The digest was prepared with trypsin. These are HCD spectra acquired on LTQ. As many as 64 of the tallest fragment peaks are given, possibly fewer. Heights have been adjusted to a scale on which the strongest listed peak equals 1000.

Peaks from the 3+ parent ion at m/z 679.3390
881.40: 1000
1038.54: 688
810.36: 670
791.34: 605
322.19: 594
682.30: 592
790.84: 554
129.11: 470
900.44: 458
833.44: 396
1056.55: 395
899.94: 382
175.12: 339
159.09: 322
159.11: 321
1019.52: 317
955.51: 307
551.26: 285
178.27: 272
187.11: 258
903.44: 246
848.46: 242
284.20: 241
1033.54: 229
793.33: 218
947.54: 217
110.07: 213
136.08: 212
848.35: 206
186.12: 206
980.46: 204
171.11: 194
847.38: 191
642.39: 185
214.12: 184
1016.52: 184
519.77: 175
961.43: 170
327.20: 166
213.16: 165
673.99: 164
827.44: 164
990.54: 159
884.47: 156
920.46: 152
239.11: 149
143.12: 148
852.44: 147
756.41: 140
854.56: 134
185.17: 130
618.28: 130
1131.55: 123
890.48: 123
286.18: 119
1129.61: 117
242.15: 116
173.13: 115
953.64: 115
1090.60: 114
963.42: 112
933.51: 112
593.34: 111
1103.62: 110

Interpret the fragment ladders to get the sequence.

Charge 3+ and m/z 679.3390 put the neutral mass of the precursor at 2034.995 Da.

With water plus a proton (19.018) as the starting point, the y ladder from the C-terminus reads:
y1 175.12: +156.10 = R
y2 322.19: +147.07 = F
y4 551.26: +229.07 = possibly D + N
y5 682.30: +131.04 = M
y6 810.36: +128.06 = Q
y7 881.40: +71.04 = A
y8 980.46: +99.06 = V
Subtract the last y ion from the whole peptide (MH+): 1055.54 = a gap, left open

We read the b series from the N-terminus, starting from a proton (1.007):
b2 187.11: +186.10 = possibly S + V
b3 286.18: +99.07 = V
b? 593.34: +307.16 = a gap, left open
b? 756.41: +163.07 = Y
b? 827.44: +71.03 = A
b? 884.47: +57.03 = G
b? 955.51: +71.04 = A
b? 1056.55: +101.04 = T

Together the steps give <186.10>V<307.16>YAGATVAQM<229.07>FR, with each open stretch written as its mass.

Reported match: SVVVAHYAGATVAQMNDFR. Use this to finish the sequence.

The gap of 186.10 is SV, calculated 186.100.
The gap of 307.16 is VAH, calculated 307.164.
The gap of 229.07 is ND, calculated 229.070.
Peptide mass: 2034.995 Da (calculated).

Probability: 99%
Fragment assignments:
175.12	y1
322.19	y2
551.26	y4
682.30	y5
810.36	y6
881.40	y7
980.46	y8
187.11	b2
286.18	b3
593.34	b6
756.41	b7
827.44	b8
884.47	b9
955.51	b10
1056.55	b11
793.33	y6-NH3
1038.54	b11-H2O
519.77	b11-H2O(2+)
159.11	a2
143.12	int. VA-CO
171.11	int. VA
110.07	immonium H
136.08	immonium Y